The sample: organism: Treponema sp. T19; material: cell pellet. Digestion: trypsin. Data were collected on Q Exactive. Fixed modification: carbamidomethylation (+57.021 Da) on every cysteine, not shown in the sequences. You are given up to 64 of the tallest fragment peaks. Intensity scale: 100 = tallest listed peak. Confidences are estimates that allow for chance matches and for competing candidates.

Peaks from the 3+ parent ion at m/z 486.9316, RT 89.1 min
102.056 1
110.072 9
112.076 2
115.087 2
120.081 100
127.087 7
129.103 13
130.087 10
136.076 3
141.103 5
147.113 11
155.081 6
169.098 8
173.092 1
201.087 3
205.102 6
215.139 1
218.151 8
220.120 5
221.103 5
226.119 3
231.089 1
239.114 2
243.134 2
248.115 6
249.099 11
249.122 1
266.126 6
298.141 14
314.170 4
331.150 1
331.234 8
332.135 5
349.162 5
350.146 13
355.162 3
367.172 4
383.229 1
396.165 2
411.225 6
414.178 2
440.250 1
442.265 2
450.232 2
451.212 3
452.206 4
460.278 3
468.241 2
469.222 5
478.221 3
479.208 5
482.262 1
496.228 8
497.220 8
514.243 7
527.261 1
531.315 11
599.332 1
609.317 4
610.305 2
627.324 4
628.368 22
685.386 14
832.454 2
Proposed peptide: QHTFLFGPAELAK, probability 99%
Calculated monoisotopic mass: 1457.7667 Da; Mass error: +4.3 ppm; Intensity explained: 87%; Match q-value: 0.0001; From protein: Cyclic nucleotide-binding domain-containing protein (HMPREF9195_01483, A0AA87TEU2); Stretches of unproven order: Q1-H2
What each peak is: imm E (102.056) | imm H (110.072) | imm F (120.081) | int(GP-CO) (127.087) | y1-H2O (129.103) | y1-NH3 (130.087) | int(PA-CO) (141.103) | y1 (147.113) | int(GP) (155.081) | int(PA) (169.098) | int(AE-CO) (173.092) | int(AE) (201.087) | int(EL-CO) (215.139) | y2 (218.151) | int(HT-H2O) (221.103) | int(GPA) (226.119) | int(HT) (239.114) | int(EL) (243.134) | b2-H2O (248.115) | b2-NH3 (249.099) | int(TF) (249.122) | b2 (266.126) | int(PAE) (298.141) | b5^2 (314.170) | y3 (331.234) | b3-H2O (349.162) | b3-NH3 (350.146) | int(GPAE) (355.162) | b3 (367.172) | int(PAEL) (411.225) | y4-H2O (442.265) | y4 (460.278) | int(PAELA) (482.262) | b4-H2O (496.228) | b4-NH3 (497.220) | b4 (514.243) | y5 (531.315) | a5 (599.332) | b5-H2O (609.317) | b5-NH3 (610.305) | b5 (627.324) | y6 (628.368) | y7 (685.386) | y8 (832.454)